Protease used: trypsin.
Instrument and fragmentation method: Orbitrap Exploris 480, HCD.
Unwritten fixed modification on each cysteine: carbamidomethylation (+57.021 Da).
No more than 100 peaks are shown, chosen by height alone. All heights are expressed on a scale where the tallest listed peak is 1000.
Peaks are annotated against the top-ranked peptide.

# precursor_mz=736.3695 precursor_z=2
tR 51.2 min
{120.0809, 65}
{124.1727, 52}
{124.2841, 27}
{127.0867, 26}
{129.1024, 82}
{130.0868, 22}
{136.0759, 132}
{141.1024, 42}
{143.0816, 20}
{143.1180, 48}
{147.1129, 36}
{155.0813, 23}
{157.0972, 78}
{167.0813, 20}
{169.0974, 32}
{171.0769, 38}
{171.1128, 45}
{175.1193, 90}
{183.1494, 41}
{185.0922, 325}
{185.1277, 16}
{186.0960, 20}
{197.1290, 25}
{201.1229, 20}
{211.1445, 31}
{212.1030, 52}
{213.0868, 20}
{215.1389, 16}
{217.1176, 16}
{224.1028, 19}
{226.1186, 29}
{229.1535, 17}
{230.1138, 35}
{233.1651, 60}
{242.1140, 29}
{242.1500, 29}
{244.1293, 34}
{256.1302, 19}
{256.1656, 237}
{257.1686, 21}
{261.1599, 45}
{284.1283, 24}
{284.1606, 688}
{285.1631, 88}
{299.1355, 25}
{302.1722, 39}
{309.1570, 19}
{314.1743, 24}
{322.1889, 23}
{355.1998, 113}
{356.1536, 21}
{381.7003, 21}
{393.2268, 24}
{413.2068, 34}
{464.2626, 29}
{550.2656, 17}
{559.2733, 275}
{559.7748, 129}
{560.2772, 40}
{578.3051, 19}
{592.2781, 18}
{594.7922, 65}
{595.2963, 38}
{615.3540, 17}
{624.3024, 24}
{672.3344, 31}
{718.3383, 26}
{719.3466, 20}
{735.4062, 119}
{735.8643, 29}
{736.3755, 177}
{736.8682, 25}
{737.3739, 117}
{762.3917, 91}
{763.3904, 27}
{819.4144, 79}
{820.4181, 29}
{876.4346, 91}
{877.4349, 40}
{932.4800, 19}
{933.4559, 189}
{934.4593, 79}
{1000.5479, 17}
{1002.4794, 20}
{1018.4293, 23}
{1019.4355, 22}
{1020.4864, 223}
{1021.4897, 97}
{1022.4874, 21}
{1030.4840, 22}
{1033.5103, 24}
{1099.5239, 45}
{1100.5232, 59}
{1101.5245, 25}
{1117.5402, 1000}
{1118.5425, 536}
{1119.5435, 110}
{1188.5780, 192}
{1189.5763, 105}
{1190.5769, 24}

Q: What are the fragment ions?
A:
175.1193 y1 +R
322.1889 y2 +F
393.2268 y3 +A
464.2626 y4 +A
578.3051 y5 +N
762.3917 y7 +PS
819.4144 y8 +G
876.4346 y9 +G
933.4559 y10 +G
1020.4864 y11 +S
1117.5402 y12 +P
559.2733 y12++
1188.5780 y13 +A
594.7922 y13++
185.0922 b2 +(+42.01)-AA
284.1606 b3 +V
355.1998 b4 +A
1002.4794 y11-H2O
1099.5239 y12-H2O
1100.5232 y12-NH3
550.2656 y12-H2O++
167.0813 b2-H2O
157.0972 a2
256.1656 a3
127.0867 internal GP-CO
141.1024 internal AP-CO
143.0816 internal AA
143.1180 internal AV-CO
155.0813 internal GP
169.0974 internal AP
171.1128 internal AV
212.1030 internal GGP
224.1028 internal PSG-H2O
242.1140 internal PSG
242.1500 internal AVA
256.1302 internal APS
299.1355 internal PSN
120.0809 imm F
186.0960 b2 13C
257.1686 a3 13C
285.1631 b3 13C
559.7748 y12++ 13C
560.2772 y12++ 13C2
595.2963 y13++ 13C
763.3904 y7 13C
820.4181 y8 13C
877.4349 y9 13C
934.4593 y10 13C
1021.4897 y11 13C
1022.4874 y11 13C2
1101.5245 y12-NH3 13C
1118.5425 y12 13C
1119.5435 y12 13C2
1189.5763 y13 13C
1190.5769 y13 13C2

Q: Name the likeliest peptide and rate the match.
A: (+42.01)-AAVAPSGGGPSNAAFR
Certainty: firm
Other possibilities: none found

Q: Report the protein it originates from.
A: T-complex protein 1 subunit delta (CCT4, A0ABP0BR69, Sporothrix eucalyptigena), residues 2 to 17; number of other genes with the same peptide: 1.

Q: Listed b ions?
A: b2, b3 and b4.

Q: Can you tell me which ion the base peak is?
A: Peak m/z 1117.5402 -> y12: the last 12 residues (PSGGGPSNAAFR), charge 1+.